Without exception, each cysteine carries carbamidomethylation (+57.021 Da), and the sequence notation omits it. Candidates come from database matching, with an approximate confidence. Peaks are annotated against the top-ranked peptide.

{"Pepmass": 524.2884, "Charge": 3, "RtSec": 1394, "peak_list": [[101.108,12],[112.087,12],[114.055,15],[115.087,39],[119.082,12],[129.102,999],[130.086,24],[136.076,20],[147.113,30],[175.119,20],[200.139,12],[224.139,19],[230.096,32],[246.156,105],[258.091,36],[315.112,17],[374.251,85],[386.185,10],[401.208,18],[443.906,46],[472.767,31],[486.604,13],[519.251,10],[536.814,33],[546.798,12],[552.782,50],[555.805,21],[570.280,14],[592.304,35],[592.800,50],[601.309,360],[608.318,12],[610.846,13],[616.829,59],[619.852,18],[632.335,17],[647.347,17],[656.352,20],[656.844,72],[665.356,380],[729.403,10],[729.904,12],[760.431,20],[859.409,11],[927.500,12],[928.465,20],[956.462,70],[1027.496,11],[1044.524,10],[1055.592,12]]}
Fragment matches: 147.11 [y(1)]; 374.25 [y(3)]; 647.35 [y(6)]; 760.43 [y(7)]; 536.81 [y(10)(2+)]; 616.83 [y(11)(2+)]; 665.36 [y(12)(2+)]; 443.91 [y(12)(3+)]; 729.40 [y(13)(2+)]; 486.60 [y(13)(3+)]; 114.06 [b(1)]; 129.10 [y(1)-H2O]; 130.09 [y(1)-NH3]; 1055.59 [y(10)-NH3]; 608.32 [y(11)-NH3(2+)]; 656.35 [y(12)-H2O(2+)]; 656.84 [y(12)-NH3(2+)]; 224.14 [b(2)-H2O]; 315.11 [internal PCG]; 386.19 [internal KPC]; 570.28 [internal PCGVR]; 101.11 [K immonium]; 112.09 [R-NH3 immonium]; 729.90 [y(13)(2+) isotope]
Proposed sequence: (+42.01)-AKPCGVRLSGEARK
Est. probability: 0.99
Other candidates: -
PTMs: acetylation on the N-terminus; Elemental formula: C65H115N23O20S; Theoretical neutral mass: 1569.8409 Da; Precursor error: +1.5 ppm; Matched intensity: 65%; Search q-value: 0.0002; Protein: Proteasome activator complex subunit 2 (Psme2, P97372); Measured neutral mass: 1569.843 Da; Order not shown by the fragments: G5-R7, S9-E11, A12-R13

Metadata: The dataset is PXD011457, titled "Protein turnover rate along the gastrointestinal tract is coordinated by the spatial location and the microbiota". Sample from Mus musculus. Recorded for this sample: fraction: SAX fraction pH 11. Cleavage enzyme: trypsin. Dissociation method: HCD.